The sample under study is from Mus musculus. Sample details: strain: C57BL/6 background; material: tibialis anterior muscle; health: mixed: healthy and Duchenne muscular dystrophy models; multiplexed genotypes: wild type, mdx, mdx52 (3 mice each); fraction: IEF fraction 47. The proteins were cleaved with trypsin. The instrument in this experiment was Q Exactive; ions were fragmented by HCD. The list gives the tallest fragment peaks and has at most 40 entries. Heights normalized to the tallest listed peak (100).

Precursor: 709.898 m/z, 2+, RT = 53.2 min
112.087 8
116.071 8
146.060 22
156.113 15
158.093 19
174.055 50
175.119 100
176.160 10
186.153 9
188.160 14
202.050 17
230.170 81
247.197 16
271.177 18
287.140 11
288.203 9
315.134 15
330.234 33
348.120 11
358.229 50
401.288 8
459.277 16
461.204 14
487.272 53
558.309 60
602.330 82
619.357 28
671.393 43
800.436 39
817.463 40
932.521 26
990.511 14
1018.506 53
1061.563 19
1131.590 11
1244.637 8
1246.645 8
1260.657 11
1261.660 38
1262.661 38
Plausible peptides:
1. (+229.16)-QEALEW(+31.99)LIR 90%
Modifications: a TMT 6/10/11-plex tag on the N-terminus and dioxidation on W6; Monoisotopic mass: 1417.7768 Da; Intensity explained: 71%; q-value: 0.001; Protein: Xaa-Pro aminopeptidase 1 (Xpnpep1, Q6P1B1); Residues: 606-614; Organism: Mus musculus
Assigned peaks: 112.087 = immonium R-NH3 | 158.093 = y1-NH3 | 175.119 = y1 | 230.170 = whole tag | 271.177 = y2-NH3 | 288.203 = y2 | 330.234 = a1 | 348.120 = internal-EW(+31.99) | 358.229 = b1 | 401.288 = y3 | 459.277 = a2 | 461.204 = internal-LEW(+31.99) | 487.272 = b2 | 558.309 = b3 | 602.330 = y4-NH3 | 619.357 = y4 | 671.393 = b4 | 800.436 = b5 | 932.521 = y7 | 990.511 = a6 | 1018.506 = b6 | 1061.563 = y8 | 1131.590 = b7